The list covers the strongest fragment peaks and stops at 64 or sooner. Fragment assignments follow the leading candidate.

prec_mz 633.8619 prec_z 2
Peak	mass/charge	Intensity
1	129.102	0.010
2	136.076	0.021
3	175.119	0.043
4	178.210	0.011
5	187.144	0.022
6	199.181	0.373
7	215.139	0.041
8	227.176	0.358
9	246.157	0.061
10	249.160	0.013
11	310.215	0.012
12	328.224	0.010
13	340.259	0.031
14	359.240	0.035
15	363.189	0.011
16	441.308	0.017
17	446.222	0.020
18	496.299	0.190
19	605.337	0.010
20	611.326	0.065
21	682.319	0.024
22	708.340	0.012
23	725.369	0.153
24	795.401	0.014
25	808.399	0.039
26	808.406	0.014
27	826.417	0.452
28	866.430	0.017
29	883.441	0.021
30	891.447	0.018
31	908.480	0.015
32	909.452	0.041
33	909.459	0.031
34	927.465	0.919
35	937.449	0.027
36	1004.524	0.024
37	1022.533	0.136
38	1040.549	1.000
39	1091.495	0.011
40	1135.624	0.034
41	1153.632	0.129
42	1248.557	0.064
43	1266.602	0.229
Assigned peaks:
- y1, 175.12
- y2, 246.16
- y3, 359.24
- y4, 496.30
- y5, 611.33
- y6, 725.37
- y6(2+), 363.19
- y7, 826.42
- y8, 927.47
- y9, 1040.55
- y10, 1153.63
- b2, 227.18
- b3, 340.26
- b4, 441.31
- b8, 908.48
- y6-NH3, 708.34
- y7-H2O, 808.41
- y8-H2O, 909.45
- y9-H2O, 1022.53
- y10-H2O, 1135.62
- a2, 199.18
- int(LT-CO), 187.14
- int(LT), 215.14
- int(LLT-H2O), 310.22
- int(LLT), 328.22
Ranking: {"LLLTTNDHIAR": 0.99}
Formula: C55H95N17O17 | Monoisotopic mass: 1265.7092 Da | Backbone bonds with an ion: 10 of 10 | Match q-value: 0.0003 | Protein: Enhancer of mRNA-decapping protein 4 isoform X1 (LOC113501101, A0A7E5WB31) | Position in protein: 199-209 | Protein's organism: Trichoplusia ni | Measured neutral mass: 1265.709 Da | Order not fixed by the main ion series: none

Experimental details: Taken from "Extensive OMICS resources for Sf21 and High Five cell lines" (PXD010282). Species in the dataset: Spodoptera frugiperda and Trichoplusia ni. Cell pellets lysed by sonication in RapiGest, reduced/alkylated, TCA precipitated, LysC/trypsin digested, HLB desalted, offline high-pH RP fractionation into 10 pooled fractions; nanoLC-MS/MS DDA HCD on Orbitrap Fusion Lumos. Experimental condition: strain: High Five; material: cells; extract: tryptic peptides, high pH reversed-phase prefractionated; method: MaxQuant Andromeda peak list, HCD FTMS. Proteins were digested with trypsin. The software merged each recognised isotope cluster into one peak at charge 1.